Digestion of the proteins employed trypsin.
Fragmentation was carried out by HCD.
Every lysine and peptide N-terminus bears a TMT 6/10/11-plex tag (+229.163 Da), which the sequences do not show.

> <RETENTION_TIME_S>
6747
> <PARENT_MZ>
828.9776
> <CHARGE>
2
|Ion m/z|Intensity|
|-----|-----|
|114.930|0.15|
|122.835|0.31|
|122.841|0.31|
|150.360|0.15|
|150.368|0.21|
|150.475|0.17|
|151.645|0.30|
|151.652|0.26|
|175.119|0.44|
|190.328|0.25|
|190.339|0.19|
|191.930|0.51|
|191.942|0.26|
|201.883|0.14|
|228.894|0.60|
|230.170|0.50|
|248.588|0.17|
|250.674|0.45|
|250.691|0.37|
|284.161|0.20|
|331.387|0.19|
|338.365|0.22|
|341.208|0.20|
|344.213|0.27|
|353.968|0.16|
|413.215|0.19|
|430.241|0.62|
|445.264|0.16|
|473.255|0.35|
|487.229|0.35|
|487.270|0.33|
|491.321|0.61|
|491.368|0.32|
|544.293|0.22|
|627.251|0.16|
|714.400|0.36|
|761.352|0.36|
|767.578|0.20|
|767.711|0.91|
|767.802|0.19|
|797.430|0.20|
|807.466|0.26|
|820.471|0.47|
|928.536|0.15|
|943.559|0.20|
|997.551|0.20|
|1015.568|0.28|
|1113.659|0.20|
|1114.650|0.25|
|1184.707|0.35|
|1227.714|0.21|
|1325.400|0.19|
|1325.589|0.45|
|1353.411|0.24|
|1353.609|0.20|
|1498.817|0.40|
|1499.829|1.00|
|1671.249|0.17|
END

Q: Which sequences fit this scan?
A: NEAGLTISVIPGTR
Confidence: 99%
Alternative assignments: none

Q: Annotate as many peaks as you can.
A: y1 at 175.12, y4 at 430.24, y9 at 943.56, y11 at 1113.66, y12 at 1184.71, b1 at 344.21, b2 at 473.26, b3 at 544.29, b5 at 714.40, b7 at 928.54, b8 at 1015.57, b10 at 1227.71, y4-NH3 at 413.22, b6-H2O at 797.43, b8-H2O at 997.55, a2 at 445.26, prec-NH3++ at 820.47, tag ion at 230.17

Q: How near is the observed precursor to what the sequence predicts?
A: The calculated m/z equals 828.9777; accordingly, the error equals -0.2 ppm.

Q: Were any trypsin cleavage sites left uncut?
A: Zero.

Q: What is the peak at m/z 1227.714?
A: Ion b10 is the peak at m/z 1227.714: the first 10 residues (NEAGLTISVI), charge 1+.